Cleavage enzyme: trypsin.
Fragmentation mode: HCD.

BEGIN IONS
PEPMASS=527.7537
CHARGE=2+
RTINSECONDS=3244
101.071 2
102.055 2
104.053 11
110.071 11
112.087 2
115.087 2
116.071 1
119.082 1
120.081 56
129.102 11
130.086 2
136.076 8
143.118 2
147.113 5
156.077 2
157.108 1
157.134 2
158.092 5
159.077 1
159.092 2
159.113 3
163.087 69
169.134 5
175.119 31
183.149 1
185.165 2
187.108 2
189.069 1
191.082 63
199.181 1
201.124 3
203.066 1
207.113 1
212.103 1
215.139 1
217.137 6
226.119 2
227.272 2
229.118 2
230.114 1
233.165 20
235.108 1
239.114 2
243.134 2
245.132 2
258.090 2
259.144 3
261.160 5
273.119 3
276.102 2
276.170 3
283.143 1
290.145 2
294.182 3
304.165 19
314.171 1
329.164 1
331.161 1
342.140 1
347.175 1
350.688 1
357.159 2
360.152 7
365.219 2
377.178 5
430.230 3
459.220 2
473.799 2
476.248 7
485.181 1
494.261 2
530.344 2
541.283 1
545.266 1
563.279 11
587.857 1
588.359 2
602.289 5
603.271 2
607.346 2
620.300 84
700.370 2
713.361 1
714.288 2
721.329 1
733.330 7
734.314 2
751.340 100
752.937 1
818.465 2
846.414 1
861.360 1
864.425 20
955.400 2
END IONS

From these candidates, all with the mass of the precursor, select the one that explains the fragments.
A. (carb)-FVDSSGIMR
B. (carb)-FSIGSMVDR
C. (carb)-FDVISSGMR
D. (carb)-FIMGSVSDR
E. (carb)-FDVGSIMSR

Best fit: D
Match counts for b and y ions: 4 for A, 4 for B, 3 for C, 10 for D and 3 for E.

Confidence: 0.90
Fragment assignments: 104.053 (immonium M), 112.087 (immonium R-NH3), 120.081 (immonium F), 157.108 (y1-H2O), 158.092 (y1-NH3), 159.113 (internal SV-CO), 163.087 (a1), 175.119 (y1), 187.108 (internal SV), 189.069 (internal MG), 191.082 (b1), 203.066 (internal SD), 217.137 (internal IM-CO), 230.114 (y4-NH3²⁺), 245.132 (internal IM), 258.090 (internal MGS-H2O), 273.119 (y2-NH3), 276.102 (internal MGS), 276.170 (a2), 290.145 (y2), 304.165 (b2), 331.161 (internal GSVS), 360.152 (y3-NH3), 377.178 (y3), 459.220 (y4-NH3), 476.248 (y4), 545.266 (y5-H2O), 563.279 (y5), 602.289 (y6-H2O), 603.271 (y6-NH3), 620.300 (y6), 733.330 (y7-H2O), 734.314 (y7-NH3), 751.340 (y7), 846.414 (y8-H2O), 864.425 (y8)